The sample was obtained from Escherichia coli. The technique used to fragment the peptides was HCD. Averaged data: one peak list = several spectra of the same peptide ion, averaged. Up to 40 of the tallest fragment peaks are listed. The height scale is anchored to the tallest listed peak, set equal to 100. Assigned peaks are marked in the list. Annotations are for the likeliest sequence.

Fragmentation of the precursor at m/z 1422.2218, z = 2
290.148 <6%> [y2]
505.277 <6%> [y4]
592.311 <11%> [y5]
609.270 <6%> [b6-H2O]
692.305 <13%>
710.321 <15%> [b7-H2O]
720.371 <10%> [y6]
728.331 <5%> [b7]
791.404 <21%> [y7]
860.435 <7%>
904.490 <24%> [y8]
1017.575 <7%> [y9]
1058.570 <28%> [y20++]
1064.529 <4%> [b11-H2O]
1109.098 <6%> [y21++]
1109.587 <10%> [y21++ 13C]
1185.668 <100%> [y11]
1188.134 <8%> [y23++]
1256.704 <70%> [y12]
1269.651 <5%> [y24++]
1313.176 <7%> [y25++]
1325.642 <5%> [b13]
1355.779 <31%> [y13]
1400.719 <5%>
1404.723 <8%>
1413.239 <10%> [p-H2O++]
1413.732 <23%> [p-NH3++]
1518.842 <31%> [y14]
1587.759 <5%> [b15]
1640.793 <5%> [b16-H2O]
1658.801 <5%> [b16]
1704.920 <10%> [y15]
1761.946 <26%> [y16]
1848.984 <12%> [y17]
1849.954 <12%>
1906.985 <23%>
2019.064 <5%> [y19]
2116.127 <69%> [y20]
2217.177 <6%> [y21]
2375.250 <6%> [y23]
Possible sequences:
1) FASYGTTPLGSGWYVAPAILAQSSKDR - confident
Modifications: none
Elemental formula: C130H195N33O39
Explained intensity: 90%
Bond coverage: 20 of 26